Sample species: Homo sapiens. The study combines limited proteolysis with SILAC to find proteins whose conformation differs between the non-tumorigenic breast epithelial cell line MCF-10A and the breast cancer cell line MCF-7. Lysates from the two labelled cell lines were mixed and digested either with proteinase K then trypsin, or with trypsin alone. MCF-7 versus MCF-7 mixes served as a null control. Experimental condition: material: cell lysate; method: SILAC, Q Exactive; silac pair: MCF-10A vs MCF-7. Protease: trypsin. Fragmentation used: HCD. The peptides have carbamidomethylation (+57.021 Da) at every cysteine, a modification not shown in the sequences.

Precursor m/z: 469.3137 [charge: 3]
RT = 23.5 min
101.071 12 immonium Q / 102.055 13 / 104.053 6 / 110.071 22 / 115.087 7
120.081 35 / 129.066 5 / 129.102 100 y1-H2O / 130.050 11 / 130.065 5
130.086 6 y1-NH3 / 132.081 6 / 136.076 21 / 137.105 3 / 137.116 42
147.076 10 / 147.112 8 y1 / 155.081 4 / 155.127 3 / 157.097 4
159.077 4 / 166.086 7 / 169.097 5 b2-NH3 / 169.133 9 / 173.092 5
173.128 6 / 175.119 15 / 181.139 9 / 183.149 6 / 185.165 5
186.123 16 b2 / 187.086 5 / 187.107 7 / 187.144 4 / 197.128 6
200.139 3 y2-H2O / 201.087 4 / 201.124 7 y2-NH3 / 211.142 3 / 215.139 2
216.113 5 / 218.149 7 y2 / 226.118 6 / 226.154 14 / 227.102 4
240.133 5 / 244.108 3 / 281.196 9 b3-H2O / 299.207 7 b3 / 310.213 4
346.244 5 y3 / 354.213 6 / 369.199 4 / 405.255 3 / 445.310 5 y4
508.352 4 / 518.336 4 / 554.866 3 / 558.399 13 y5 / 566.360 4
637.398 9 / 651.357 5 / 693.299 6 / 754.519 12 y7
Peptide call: GKLPKQPVIVKAK (almost certain)
PTMs: none
Mass error: +0.9 ppm
Explained intensity: 36%
Protein match: Large ribosomal subunit protein uL15 (RPL27A, P46776)
Location: 115-127
Measured neutral mass: 1404.919 Da
Order not shown by the fragments: G1-K2, P4-Q6, P7-V8